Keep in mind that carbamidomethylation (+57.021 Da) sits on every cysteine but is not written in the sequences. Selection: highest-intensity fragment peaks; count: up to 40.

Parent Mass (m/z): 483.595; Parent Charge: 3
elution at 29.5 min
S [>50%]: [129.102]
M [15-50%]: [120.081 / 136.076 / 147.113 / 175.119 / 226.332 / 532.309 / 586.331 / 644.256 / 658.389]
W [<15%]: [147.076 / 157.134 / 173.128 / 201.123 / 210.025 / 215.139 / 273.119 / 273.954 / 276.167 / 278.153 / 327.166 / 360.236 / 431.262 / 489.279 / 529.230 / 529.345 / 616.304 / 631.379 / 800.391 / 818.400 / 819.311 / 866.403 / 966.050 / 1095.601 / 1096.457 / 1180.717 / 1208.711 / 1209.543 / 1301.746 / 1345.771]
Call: SSGRVETTVTGNIK
Estimated confidence: 90%
Alternatives: none in contention
Mods: none; Chemical formula: C59H105N19O23; Monoisotopic mass: 1447.7631 Da; Bond coverage: 5 of 13; Species: Rattus norvegicus; Order not shown by the fragments: S1-E6, G11-I13
Fragment annotation: y1-H2O at 129.102, a2 at 147.076, y1 at 147.113, TGN internal at 273.119, y4 at 431.262, y5 at 532.309, b6 at 616.304, y6 at 631.379, b8-H2O at 800.391, b8 at 818.400

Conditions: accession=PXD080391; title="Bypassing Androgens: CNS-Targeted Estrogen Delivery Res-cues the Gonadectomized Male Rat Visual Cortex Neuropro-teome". Material from Rattus norvegicus was analysed. The proteins underwent trypsin digestion. The instrument in this experiment was Orbitrap Exploris 480.